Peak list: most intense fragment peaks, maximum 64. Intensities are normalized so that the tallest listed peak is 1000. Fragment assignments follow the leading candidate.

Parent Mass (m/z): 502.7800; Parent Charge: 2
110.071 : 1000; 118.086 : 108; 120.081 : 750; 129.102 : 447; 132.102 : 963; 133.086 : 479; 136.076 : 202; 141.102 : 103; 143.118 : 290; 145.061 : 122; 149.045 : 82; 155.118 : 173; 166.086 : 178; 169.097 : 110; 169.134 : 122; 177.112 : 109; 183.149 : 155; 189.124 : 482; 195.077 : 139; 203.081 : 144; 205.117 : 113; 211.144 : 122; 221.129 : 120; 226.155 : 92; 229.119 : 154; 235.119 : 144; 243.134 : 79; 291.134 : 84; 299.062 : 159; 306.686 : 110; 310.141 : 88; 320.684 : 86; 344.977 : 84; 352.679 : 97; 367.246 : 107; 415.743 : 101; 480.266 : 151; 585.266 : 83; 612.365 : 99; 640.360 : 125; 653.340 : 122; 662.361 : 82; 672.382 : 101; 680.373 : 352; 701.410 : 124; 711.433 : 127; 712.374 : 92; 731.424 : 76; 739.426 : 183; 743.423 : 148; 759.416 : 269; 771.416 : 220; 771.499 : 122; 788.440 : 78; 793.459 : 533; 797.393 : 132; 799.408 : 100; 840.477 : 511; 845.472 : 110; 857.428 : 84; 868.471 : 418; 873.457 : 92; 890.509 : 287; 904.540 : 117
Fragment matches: 120.081 imm. F, 132.102 y1+, 189.124 y2+, 195.077 b2-NH3+, 367.246 internal PLR, 662.361 y6-H2O+, 680.373 y6+, 712.374 b6-NH3+, 793.459 y7+, 799.408 b7-NH3+, 873.457 b8+, 890.509 y8+
Best match: NPLRFTSGL
How sure: very high, 99%
Mods: none
Error: +0.4 ppm
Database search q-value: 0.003
Source protein: Integrator complex subunit 4 (INTS4, Q96HW7)
Residues: 833-841
Residues whose order the peaks leave open: R4-S7

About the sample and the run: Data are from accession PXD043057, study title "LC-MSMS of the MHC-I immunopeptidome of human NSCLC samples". The sample originates from Homo sapiens. Experimental condition: material: lung tumor tissue; clinical group: non-small cell lung carcinoma; extract: MHC class I immunoprecipitation (W6/32), eluted peptides. The peptides were not produced by a protease digestion step. Spectra were acquired on orbitrap.